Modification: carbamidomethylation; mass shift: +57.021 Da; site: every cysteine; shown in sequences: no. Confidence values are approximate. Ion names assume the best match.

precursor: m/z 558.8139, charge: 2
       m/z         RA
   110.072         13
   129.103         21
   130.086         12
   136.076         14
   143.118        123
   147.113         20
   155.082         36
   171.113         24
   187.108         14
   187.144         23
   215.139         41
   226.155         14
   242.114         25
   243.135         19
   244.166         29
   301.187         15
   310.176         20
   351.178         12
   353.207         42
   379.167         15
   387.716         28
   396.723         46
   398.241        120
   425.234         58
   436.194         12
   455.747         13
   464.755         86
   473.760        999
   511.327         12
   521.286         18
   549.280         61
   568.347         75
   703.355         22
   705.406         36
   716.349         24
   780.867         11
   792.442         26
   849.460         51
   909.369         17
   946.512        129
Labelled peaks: {"110.07": "imm H", "129.10": "y1-H2O", "130.09": "y1-NH3", "143.12": "a2", "147.11": "y1", "155.08": "int. PG", "171.11": "b2", "226.16": "y2-H2O", "242.11": "int. PGS", "244.17": "y2", "301.19": "y3", "353.21": "y7^2", "387.72": "y8-H2O^2", "396.72": "y8^2", "398.24": "y4", "425.23": "y9^2", "436.19": "int. PGSHG", "464.76": "y10-H2O^2", "473.76": "y10^2", "511.33": "y5", "521.29": "a6", "549.28": "b6", "568.35": "y6", "705.41": "y7", "792.44": "y8", "849.46": "y9", "946.51": "y10"}
Candidate: GIPGSHGLPGPK, 99%
Modifications: none
Bonds covered: 10 of 11
Source protein: Collagen alpha-1(X) chain (COL10A1, Q03692)
Organism: Homo sapiens
Neutral mass: 1115.613 Da

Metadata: The material is from Homo sapiens. Digest: trypsin. Ions fragmented via HCD.